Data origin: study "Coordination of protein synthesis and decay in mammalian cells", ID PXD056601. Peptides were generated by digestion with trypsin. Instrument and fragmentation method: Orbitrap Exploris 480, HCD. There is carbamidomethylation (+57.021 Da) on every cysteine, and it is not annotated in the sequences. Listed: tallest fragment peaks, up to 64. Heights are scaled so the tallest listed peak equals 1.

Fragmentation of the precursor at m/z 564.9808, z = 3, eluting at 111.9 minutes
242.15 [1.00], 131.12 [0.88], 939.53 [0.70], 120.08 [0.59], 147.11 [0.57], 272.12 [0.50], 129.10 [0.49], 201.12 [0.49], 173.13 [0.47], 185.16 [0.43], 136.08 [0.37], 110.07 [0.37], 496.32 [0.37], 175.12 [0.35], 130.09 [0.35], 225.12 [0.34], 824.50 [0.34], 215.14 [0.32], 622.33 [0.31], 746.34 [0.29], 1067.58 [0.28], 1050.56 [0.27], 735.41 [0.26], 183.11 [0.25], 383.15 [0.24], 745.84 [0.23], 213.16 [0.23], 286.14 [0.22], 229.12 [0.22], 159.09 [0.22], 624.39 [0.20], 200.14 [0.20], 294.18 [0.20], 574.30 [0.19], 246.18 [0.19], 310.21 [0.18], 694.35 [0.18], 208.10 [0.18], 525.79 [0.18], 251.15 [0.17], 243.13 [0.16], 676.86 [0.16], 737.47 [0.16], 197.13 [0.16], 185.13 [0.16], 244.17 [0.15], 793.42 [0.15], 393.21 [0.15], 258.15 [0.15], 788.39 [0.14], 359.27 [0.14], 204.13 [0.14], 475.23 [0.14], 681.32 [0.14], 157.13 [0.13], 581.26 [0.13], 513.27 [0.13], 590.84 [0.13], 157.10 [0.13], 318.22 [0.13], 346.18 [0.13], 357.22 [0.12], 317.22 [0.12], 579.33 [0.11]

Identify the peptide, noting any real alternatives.
- LQVGDLQDSLQHLVK - 99%

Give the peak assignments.
242.15: b2; 939.53: y8; 147.11: y1; 272.12: int(VGD); 129.10: y1-H2O; 110.07: imm(H); 496.32: y4; 130.09: y1-NH3; 225.12: b2-NH3; 824.50: y7; 1067.58: y9; 1050.56: y9-NH3; 286.14: int(GDL); 624.39: y5; 246.18: y2; 525.79: y9-NH3++; 676.86: y12++; 737.47: y6; 359.27: y3; 513.27: b5; 590.84: y10++
Likely also present: SDATADDLIDVVEGNR (3+), giving 175.12: y1; 346.18: y3; 475.23: y4; 574.30: y5; 788.39: y7